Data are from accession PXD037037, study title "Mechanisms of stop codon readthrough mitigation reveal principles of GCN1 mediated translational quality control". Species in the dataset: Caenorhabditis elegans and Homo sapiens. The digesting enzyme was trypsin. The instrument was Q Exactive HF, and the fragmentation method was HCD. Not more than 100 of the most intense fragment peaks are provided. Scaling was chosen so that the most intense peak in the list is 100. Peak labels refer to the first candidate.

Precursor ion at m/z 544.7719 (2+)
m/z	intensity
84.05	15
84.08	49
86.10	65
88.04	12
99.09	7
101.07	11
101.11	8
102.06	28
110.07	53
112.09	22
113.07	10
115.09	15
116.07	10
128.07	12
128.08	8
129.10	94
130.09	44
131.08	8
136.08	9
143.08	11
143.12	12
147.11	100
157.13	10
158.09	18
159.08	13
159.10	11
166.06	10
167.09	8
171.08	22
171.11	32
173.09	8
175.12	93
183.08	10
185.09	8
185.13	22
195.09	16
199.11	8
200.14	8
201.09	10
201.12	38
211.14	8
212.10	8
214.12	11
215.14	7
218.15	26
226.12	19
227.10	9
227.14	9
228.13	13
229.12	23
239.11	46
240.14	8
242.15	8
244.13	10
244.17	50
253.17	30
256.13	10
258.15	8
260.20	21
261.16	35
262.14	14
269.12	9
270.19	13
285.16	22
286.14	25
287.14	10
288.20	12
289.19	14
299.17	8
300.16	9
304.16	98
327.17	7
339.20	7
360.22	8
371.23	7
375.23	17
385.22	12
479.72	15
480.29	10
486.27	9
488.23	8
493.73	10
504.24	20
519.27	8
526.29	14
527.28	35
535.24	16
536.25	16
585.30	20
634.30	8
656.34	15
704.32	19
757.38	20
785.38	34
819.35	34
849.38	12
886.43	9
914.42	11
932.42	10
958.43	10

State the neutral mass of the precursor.
1087.529 Da [(m/z − 1.00728) × 2].

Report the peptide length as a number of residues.
9 residues.

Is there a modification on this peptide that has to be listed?
No, none.

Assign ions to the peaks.
y1	175.12
y2	304.16
y4	504.24
y6	704.32
y7	819.35
y8++	488.23
b3	385.22
b5	585.30
b6	656.34
b7	785.38
b8	914.42
y1-NH3	158.09
y2-NH3	287.14
y8-NH3	958.43
y8-NH3++	479.72
b2-NH3	253.17
a7	757.38
a8	886.43
prec-NH3++	536.25
imm(E-H2O)	84.05
imm(L/I)	86.10
imm(D)	88.04
imm(E)	102.06
imm(R-NH3)	112.09

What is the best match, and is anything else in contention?
- LRDAEAEER	0.99

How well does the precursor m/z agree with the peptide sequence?
The theoretical value, m/z 544.7702, yields a relative error of +3.2 ppm.

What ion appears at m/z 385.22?
The ion b3 gives the peak at m/z 385.22; it corresponds to the first 3 residues (LRD), charge 1+.